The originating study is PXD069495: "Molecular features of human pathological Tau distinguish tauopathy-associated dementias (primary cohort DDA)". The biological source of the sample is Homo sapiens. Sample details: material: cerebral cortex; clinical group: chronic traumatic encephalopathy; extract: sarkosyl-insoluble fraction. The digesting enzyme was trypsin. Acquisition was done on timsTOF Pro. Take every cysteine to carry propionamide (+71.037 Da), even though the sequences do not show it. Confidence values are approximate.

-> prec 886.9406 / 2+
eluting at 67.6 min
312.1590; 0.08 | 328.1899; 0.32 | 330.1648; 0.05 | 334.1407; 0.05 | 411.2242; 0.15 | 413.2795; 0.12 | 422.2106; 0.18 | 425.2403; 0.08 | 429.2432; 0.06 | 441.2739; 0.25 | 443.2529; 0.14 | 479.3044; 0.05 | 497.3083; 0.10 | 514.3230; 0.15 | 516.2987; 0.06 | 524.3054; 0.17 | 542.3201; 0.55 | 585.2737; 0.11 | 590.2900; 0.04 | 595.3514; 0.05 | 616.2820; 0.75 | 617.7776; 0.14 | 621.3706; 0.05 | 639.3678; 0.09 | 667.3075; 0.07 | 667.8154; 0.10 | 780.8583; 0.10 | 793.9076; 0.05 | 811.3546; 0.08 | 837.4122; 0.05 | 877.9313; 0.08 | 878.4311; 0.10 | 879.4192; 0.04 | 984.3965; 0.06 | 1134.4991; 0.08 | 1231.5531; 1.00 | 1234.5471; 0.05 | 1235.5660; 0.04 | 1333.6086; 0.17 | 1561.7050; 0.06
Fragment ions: 422.2106 (y3 +CTK); 585.2737 (y4 +Y); 1134.4991 (y8); 1231.5531 (y9 +P); 616.2820 (y9(2+)); 780.8583 (y12(2+) +DLT); 837.4122 (y13(2+) +I); 328.1899 (b3 +VID); 441.2739 (b4 +L); 542.3201 (b5 +T); 639.3678 (b6 +P); 524.3054 (b5-H2O); 621.3706 (b6-H2O); 413.2795 (a4); 514.3230 (a5); 877.9313 (precursor-H2O(2+)); 878.4311 (precursor-NH3(2+)); 312.1590 (internal DLT-H2O); 330.1648 (internal DLT); 443.2529 (internal IDLT)
Candidates, best first:
  VIDLTPPWEHYCTK: confident, 99%
Modifications: only the fixed ones; Molecular formula: C82H121N19O23S; Precursor error: +3.6 ppm; Intensity explained: 75%; Backbone bonds with an ion: 8 of 13; Neutral mass: 1771.867 Da